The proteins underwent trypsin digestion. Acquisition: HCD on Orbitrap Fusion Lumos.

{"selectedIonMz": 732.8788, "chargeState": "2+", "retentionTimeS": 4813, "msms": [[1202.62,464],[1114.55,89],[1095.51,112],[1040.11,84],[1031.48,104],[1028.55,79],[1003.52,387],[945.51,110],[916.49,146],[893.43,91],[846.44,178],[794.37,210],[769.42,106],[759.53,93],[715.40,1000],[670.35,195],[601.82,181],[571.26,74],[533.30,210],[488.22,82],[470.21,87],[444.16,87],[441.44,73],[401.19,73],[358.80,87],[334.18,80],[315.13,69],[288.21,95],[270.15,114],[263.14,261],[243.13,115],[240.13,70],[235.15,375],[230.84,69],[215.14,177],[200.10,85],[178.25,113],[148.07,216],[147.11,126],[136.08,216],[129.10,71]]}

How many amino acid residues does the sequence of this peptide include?
Length: 13 residues.

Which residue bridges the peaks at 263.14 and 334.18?
A gap of 71.04 fits alanine (A), residue mass 71.04.

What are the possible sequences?
1) YVAQSFVHGESLK | 99%

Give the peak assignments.
y1 = 147.11; y5 = 533.30; y6 = 670.35; y7 = 769.42; y8 = 916.49; y9 = 1003.52; y11 = 1202.62; y11²⁺ = 601.82; b2 = 263.14; b3 = 334.18; y1-H2O = 129.10; y10-NH3 = 1114.55; a2 = 235.15; internal AQ = 200.10; immonium Y = 136.08